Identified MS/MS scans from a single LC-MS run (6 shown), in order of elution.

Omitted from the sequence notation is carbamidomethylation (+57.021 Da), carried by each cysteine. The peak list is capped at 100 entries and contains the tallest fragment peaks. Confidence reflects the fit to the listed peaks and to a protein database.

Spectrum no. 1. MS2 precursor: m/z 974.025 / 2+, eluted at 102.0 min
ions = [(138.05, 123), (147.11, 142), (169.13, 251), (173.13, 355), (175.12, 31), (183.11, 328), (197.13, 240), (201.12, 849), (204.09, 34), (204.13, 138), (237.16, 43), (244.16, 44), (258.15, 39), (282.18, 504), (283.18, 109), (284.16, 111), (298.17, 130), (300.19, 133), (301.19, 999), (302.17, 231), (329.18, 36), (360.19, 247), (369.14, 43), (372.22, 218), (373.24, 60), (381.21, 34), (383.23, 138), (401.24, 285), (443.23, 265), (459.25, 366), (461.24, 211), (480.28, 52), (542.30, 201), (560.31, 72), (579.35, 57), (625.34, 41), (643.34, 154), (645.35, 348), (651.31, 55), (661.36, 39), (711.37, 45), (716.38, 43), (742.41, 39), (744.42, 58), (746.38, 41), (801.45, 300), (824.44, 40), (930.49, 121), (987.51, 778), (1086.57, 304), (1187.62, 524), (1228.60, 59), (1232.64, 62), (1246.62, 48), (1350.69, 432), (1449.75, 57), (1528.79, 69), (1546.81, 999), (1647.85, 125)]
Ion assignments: y1+ at 147.11 | y2+ at 204.13 | y3+ at 301.19 | y4+ at 372.22 | y5+ at 459.25 | y7+ at 645.35 | y8+ at 744.42 | y9+ at 801.45 | y10+ at 930.49 | y11+ at 987.51 | y12+ at 1086.57 | y13+ at 1187.62 | y14+ at 1350.69 | y15+ at 1449.75 | y16+ at 1546.81 | y17+ at 1647.85 | y17++ at 824.44 | b2+ at 201.12 | b3+ at 300.19 | b4+ at 401.24 | y3-H2O+ at 283.18 | y3-NH3+ at 284.16 | y15-H2O++ at 716.38 | y16-H2O+ at 1528.79 | b2-H2O+ at 183.11 | b3-H2O+ at 282.18 | b4-H2O+ at 383.23 | b5-H2O+ at 480.28 | b6-H2O+ at 579.35 | b7-H2O+ at 742.41 | a2+ at 173.13 | a4+ at 373.24 | internal PV-CO at 169.13 | internal PV at 197.13 | internal TVG at 258.15 | internal VTP at 298.17 | internal PVY at 360.19 | internal TPVY at 461.24 | internal PVYTV at 560.31
Peptide matches:
1) VTVTPVYTVGEGVSVSAPGK (99%)
Calculated mass: 1946.0361 Da

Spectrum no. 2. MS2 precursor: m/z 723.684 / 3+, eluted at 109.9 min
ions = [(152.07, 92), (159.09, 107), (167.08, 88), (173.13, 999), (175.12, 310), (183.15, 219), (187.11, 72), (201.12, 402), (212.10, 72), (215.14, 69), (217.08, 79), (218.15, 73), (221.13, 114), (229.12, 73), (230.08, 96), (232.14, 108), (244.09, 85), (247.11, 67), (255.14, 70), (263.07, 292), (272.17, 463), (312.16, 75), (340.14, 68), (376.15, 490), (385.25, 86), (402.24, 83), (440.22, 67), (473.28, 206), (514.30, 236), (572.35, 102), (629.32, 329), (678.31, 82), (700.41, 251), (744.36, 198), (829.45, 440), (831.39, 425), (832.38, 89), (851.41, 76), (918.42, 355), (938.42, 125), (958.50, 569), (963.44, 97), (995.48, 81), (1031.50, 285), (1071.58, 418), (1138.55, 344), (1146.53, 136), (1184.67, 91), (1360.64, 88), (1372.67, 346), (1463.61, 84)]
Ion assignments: y1+ at 175.12 | y2+ at 272.17 | y3+ at 385.25 | y4+ at 514.30 | y5+ at 629.32 | y6+ at 744.36 | y7+ at 831.39 | y8+ at 918.42 | y9+ at 1031.50 | y10+ at 1146.53 | b2+ at 201.12 | b10+ at 1138.55 | y2-NH3+ at 255.14 | b3-H2O+ at 312.16 | a2+ at 173.13 | internal TL at 215.14 | internal DL at 229.12
Peptide matches:
1) SLEETLHNVDLSSDDELPR (99%)
Calculated mass: 2168.0233 Da

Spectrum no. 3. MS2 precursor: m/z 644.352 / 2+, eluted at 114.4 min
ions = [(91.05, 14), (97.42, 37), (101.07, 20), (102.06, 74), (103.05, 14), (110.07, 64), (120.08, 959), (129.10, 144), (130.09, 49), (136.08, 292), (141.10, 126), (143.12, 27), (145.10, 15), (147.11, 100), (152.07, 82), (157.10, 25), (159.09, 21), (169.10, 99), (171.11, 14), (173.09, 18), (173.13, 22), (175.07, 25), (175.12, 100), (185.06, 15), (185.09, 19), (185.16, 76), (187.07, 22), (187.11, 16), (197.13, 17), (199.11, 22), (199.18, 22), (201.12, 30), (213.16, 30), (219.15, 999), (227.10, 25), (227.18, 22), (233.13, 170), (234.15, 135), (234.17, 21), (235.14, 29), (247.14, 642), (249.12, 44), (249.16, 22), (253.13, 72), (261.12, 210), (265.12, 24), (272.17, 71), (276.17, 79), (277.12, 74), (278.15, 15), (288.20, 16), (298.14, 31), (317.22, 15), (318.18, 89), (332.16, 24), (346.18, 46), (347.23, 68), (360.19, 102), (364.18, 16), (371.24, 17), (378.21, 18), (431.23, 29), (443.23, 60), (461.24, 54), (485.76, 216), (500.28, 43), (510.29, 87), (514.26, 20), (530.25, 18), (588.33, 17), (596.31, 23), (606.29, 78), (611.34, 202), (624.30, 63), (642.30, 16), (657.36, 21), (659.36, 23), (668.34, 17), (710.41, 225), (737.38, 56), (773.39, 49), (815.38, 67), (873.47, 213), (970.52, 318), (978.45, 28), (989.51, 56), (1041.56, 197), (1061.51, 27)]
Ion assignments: y1+ at 147.11 | y2+ at 234.15 | y3+ at 347.23 | y4+ at 510.29 | y5+ at 611.34 | y6+ at 710.41 | y7+ at 873.47 | y8+ at 970.52 | y8++ at 485.76 | y9+ at 1041.56 | b2+ at 247.14 | b3+ at 318.18 | y1-H2O+ at 129.10 | y1-NH3+ at 130.09 | b6-H2O+ at 659.36 | a2+ at 219.15 | internal AP-CO at 141.10 | internal VA-CO at 143.12 | internal AP at 169.10 | internal VA at 171.11 | internal VT-CO at 173.13 | internal VT at 201.12 | internal PY-CO at 233.13 | internal PY at 261.12 | internal TY at 265.12 | internal APY at 332.16 | internal YVT-H2O at 346.18 | internal PYV at 360.19 | internal YVT at 364.18 | internal VAPY at 431.23 | internal PYVT at 461.24 | internal PYVTY at 624.30 | internal PYVTYL at 737.38 | immonium F at 120.08 | immonium Y at 136.08
Peptide matches:
1) FVAPYVTYLSK (99%)
Calculated mass: 1286.6911 Da

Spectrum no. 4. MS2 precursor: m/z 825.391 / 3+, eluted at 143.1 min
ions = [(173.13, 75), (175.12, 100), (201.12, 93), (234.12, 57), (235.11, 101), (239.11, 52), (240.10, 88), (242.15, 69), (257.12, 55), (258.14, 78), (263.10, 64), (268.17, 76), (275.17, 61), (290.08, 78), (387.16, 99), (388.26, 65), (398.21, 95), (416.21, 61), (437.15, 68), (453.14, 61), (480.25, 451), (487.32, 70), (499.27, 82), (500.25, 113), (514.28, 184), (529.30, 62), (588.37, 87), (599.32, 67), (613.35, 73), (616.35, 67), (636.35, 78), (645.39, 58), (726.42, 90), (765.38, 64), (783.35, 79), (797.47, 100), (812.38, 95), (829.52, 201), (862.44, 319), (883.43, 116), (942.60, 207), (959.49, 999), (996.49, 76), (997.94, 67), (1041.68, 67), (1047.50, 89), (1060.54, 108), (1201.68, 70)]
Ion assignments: y1+ at 175.12 | y5+ at 636.35 | y6+ at 765.38 | y7+ at 862.44 | y8+ at 959.49 | y8++ at 480.25 | y9+ at 1060.54 | b2+ at 201.12 | b4+ at 416.21 | b5+ at 529.30 | a2+ at 173.13 | internal SF at 235.11 | internal CFE at 437.15
Peptide matches:
1) LSTNLSFSCFEQTPPENSFLR (90%)
Calculated mass: 2473.1584 Da

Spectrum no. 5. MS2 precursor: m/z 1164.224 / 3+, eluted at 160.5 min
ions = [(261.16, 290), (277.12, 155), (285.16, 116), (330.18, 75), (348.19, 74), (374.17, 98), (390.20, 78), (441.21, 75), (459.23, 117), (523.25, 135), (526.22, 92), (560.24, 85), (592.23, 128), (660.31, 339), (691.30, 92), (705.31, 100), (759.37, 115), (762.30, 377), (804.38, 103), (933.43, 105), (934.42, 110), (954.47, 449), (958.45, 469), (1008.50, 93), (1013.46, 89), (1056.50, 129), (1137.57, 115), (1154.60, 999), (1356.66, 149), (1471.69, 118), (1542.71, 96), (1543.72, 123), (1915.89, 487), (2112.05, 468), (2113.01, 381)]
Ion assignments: y4+ at 523.25 | y5+ at 660.31 | y6+ at 759.37 | y10+ at 1154.60 | y12+ at 1356.66 | y13+ at 1471.69 | y14+ at 1542.71 | y17+ at 1915.89 | y17++ at 958.45 | y19++ at 1056.50 | b2+ at 261.16 | b3+ at 390.20 | b6+ at 705.31 | b7+ at 804.38 | b8+ at 933.43 | y10-NH3+ at 1137.57 | internal FE at 277.12 | internal FIS-H2O at 330.18 | internal FIS at 348.19 | internal PEFAD at 560.24 | y14+ isotope at 1543.72
Peptide matches:
1) IFEEDAVEFISVPVPEFADSDPANIVHDFNK (90%)
Calculated mass: 3489.6616 Da

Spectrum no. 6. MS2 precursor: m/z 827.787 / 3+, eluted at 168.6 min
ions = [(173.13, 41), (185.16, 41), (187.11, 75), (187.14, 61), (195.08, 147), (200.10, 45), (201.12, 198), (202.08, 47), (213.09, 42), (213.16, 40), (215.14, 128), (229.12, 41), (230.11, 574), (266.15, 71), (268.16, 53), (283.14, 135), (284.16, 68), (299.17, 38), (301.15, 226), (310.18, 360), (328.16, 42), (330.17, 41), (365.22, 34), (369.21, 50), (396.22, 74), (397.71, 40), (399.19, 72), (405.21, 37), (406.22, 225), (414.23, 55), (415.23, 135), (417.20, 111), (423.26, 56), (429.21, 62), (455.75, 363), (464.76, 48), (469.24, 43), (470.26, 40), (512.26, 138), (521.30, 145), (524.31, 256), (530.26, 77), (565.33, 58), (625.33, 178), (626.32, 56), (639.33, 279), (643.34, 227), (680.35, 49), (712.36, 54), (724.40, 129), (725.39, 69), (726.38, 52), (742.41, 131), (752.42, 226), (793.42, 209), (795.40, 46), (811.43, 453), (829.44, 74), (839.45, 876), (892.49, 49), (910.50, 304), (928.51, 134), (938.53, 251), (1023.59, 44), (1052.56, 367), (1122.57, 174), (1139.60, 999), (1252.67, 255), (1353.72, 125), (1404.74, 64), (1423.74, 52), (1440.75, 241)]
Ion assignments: y2+ at 310.18 | y3+ at 423.26 | y4+ at 524.31 | y5+ at 639.33 | y6+ at 752.42 | y7+ at 839.45 | y8+ at 938.53 | y9+ at 1052.56 | y10+ at 1139.60 | y11+ at 1252.67 | y12+ at 1353.72 | y13+ at 1440.75 | b2+ at 230.11 | b3+ at 301.15 | b4+ at 429.21 | b5+ at 530.26 | b6+ at 643.34 | b7+ at 742.41 | b8+ at 829.44 | b9+ at 928.51 | y10-NH3+ at 1122.57 | y13-NH3+ at 1423.74 | y13-NH3++ at 712.36 | b2-NH3+ at 213.09 | b3-H2O+ at 283.14 | b6-H2O+ at 625.33 | b6-NH3+ at 626.32 | b7-H2O+ at 724.40 | b7-NH3+ at 725.39 | b8-H2O+ at 811.43 | b9-H2O+ at 910.50 | b10-H2O+ at 1023.59 | internal LS-CO at 173.13 | internal IV-CO at 185.16 | internal VS at 187.11 | internal TI-CO at 187.14 | internal QA at 200.10 | internal LS at 201.12 | internal SN at 202.08 | internal IV at 213.16 | internal TI at 215.14 | internal LD at 229.12 | internal QAQ at 328.16 | internal LDT at 330.17 | internal AQTI at 414.23 | internal SLDT at 417.20
Peptide matches:
1) TQAQTIVSVLSTLSNVSLDTIYK (99%)
Calculated mass: 2480.3374 Da

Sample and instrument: The sample was obtained from Mus musculus. Conditions of this sample: material: inferior vena cava tissue; time: postoperative day 7. The digestion used trypsin. Note that the instrument was Q Exactive HF.